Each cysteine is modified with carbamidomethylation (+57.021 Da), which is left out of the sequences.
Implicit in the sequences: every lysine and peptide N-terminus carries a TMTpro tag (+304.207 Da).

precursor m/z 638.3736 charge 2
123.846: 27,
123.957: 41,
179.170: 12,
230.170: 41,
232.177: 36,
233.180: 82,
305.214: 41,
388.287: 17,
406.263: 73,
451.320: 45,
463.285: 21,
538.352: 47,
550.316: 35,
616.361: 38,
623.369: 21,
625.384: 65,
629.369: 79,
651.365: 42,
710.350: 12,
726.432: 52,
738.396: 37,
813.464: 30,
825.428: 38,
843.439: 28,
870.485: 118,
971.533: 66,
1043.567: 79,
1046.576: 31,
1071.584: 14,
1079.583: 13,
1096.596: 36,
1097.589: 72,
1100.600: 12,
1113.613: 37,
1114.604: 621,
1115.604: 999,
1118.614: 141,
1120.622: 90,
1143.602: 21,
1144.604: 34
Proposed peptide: TGSTSSK
Reliability: confident
Modified residues: only the fixed ones
Calculated mass: 1274.7327 Da
Mass error: -0.1 ppm
Intensity explained: 22%
Bonds covered: 6 of 6
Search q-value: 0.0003
Measured neutral mass: 1274.733 Da
Explained peaks: intact tag (305.21), b1+ (406.26), y1+ (451.32), b2+ (463.29), y2+ (538.35), b3+ (550.32), a4+ (623.37), y3+ (625.38), prec-H2O++ (629.37), b4+ (651.37), y4+ (726.43), b5+ (738.40), y5+ (813.46), b6+ (825.43), y6+ (870.49)

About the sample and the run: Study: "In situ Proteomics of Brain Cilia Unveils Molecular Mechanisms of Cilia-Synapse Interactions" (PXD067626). Organism of origin: Mus musculus. The sample: extract: streptavidin-enriched biotinylated proteins; fraction: fraction 7. The sample was digested using trypsin. These are HCD spectra.